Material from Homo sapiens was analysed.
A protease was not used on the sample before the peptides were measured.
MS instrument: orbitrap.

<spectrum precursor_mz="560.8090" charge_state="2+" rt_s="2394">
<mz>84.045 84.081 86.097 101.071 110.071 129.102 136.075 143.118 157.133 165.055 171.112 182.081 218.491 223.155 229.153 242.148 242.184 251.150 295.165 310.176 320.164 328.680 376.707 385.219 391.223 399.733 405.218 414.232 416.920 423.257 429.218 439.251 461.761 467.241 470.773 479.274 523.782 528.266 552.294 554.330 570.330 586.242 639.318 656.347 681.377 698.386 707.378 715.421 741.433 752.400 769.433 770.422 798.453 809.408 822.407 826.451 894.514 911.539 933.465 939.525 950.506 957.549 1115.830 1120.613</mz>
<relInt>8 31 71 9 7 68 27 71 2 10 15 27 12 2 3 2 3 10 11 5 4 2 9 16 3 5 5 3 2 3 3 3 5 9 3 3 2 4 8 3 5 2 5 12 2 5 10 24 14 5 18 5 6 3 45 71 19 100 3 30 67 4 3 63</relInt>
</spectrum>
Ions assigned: y1 = 182.081; y2 = 295.165; y5 = 707.378; y6 = 822.407; y7 = 950.506; b2 = 171.112; b4 = 414.232; b5 = 570.330; b6 = 698.386; b7 = 826.451; b8 = 939.525; y7-NH3 = 933.465; y7-NH3++ = 467.241; y8-NH3++ = 523.782; b6-NH3 = 681.377; b7-NH3++ = 405.218; b8-NH3++ = 461.761; a2 = 143.118; a7 = 798.453; a8 = 911.539; p-NH3++ = 552.294; p = 1120.613; internal QL = 242.148; internal LK = 242.184; immonium Q-NH3 = 84.045; immonium K-NH3 = 84.081; immonium L/I = 86.097; immonium Q = 101.071; immonium Y = 136.075
Call: GLKDRQQLY (99%)
Elemental formula: C49H81N15O15
Calculated mass: 1119.6037 Da
Bonds covered: 7 of 8
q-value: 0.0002
Protein: Cleavage stimulation factor subunit 1 (CSTF1, Q05048)
Position in protein: 7-15
Protein's organism: Homo sapiens
Measured neutral mass: 1119.603 Da
Order not fixed by the main ion series: G1-L2